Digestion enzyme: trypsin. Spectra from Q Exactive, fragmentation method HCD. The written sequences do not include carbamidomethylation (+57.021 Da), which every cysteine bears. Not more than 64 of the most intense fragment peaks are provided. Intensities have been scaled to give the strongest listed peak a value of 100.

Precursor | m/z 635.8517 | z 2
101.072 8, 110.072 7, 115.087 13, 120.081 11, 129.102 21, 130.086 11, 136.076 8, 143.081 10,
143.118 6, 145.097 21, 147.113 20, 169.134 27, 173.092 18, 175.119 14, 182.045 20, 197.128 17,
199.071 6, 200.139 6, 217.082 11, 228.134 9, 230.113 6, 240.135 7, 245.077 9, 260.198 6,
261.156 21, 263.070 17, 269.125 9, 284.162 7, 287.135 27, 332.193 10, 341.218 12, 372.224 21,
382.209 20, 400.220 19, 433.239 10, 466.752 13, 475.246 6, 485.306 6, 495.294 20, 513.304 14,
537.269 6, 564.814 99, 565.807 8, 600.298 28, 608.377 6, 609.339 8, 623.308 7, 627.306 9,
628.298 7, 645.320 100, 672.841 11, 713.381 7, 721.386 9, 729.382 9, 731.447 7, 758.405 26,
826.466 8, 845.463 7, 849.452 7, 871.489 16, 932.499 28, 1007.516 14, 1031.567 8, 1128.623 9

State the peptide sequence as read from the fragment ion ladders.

The precursor is at m/z 635.8517, its charge is 2+, and its neutral mass is 1269.689 Da.

y series (read from the C-terminus; start 19.018, water plus a proton):
y1 147.113: +128.095 = K
y2 260.198: +113.085 = L/I
y4 609.339: +349.141 = perhaps W + Y (order unknown)
y6 845.463: +236.124 = perhaps H + V (order unknown)
y7 932.499: +87.036 = S
y8 1031.567: +99.068 = V
y9 1128.623: +97.056 = P
Gap from the last y ion to MH+: 142.07 = a gap consistent with A + A

Here is the b series, read from the N-terminus and starting from a proton (1.007):
b2 143.081: +142.074 = a gap consistent with A + A
b3 240.135: +97.054 = P

Combined: [142.074 Da]PVS[236.124 Da][349.141 Da]LK. These steps give only the mass of each gap. L = Leu or Ile.

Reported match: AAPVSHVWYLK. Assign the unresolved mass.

The gap of 142.074 is AA, calculated 142.074.
The gap of 236.124 is HV, calculated 236.127.
The gap of 349.141 is WY, calculated 349.143.
Calculated mass 1269.687 Da; observed 1269.689 Da.

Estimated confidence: confident, 99%
Marked peaks: 110.07 [imm(H)]; 115.09 [a2]; 129.10 [y1-H2O]; 130.09 [y1-NH3]; 136.08 [imm(Y)]; 143.08 [b2]; 147.11 [y1]; 240.14 [b3]; 260.20 [y2]; 284.16 [int(PVS)]; 466.75 [y7++]; 564.81 [y9++]; 609.34 [y4]; 845.46 [y6]; 932.50 [y7]; 1031.57 [y8]; 1128.62 [y9]